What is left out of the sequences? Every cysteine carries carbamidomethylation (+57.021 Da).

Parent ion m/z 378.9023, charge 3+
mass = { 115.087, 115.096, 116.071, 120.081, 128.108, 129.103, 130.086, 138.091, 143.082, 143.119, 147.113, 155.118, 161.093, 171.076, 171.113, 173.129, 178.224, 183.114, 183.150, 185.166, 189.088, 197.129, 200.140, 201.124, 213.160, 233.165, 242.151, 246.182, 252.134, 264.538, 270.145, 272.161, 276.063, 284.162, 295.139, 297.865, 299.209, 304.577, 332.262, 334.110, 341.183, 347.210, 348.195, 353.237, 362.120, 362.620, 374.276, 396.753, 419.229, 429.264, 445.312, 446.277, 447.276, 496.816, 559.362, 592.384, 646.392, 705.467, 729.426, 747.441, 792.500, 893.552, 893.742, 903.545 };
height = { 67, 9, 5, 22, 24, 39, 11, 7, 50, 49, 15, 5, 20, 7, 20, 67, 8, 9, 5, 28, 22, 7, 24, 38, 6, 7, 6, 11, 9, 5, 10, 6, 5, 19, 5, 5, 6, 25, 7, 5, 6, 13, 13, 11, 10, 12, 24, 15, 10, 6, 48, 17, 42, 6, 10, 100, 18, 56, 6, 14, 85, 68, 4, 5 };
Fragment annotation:
115.087  a(2)
120.081  imm(F)
129.103  y(1)-H2O
130.086  y(1)-NH3
143.082  b(2)
143.119  int AV-CO
147.113  y(1)
161.093  int TS-CO
171.076  int TS-H2O
171.113  int AV
173.129  int VT-CO
183.114  int VT-H2O
189.088  int TS
200.140  int AK
201.124  int VT
242.151  b(3)
246.182  y(2)
272.161  int AVT
299.209  int AKV
347.210  int FAK
348.195  int SLF
353.237  y(6)^2
374.276  y(3)
396.753  y(7)^2
419.229  int SLFA
445.312  y(4)
446.277  int FAKV
447.276  y(8)^2
496.816  y(9)^2
592.384  y(5)
705.467  y(6)
792.500  y(7)
893.552  y(8)
Rank 1: AAVTSLFAKVK
ID confidence: very high
Calculated mass: 1133.6808 Da; Bond coverage: 9 of 10; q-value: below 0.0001; Source protein: Hemoglobin fetal subunit beta (P02081); Taxon: Bos taurus; Measured neutral mass: 1133.685 Da; Residues the ladder does not order: none

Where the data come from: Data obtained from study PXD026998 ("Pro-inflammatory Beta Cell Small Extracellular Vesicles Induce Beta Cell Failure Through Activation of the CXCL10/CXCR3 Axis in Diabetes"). This sample is of Mus musculus origin. The proteins were cleaved with trypsin. Fragmentation: HCD; instrument: Orbitrap Fusion Lumos.